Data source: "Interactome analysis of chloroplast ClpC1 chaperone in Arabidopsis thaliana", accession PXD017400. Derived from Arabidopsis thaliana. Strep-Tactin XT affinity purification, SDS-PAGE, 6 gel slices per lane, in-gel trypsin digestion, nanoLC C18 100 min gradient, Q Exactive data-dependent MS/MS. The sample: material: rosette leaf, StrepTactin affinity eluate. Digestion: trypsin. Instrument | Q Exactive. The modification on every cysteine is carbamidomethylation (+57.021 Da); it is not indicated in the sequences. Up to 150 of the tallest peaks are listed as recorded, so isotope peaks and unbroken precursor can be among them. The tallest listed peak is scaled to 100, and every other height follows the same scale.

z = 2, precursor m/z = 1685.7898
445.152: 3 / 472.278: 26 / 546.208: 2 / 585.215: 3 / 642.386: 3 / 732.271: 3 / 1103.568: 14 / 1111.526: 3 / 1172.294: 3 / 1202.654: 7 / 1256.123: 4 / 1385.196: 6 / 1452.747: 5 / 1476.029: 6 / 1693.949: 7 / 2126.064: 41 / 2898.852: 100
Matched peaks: [(472.278, "y(4)"), (642.386, "y(6)"), (1103.568, "y(10)"), (1202.654, "y(11)"), (1693.949, "y(15)"), (2126.064, "y(19)"), (445.152, "b(4)"), (546.208, "b(5)"), (732.271, "b(7)"), (585.215, "b(6)-18")]
ID: (+27.99)-AESETGEEGPMVTESDIQHIVSSWTGIPVEK
Confidence: outside chance
Not ruled out: AES(+27.99)ETGEEGPMVTESDIQHIVSSWTGIPVEK (outside chance)
Measured neutral mass: 3369.565 Da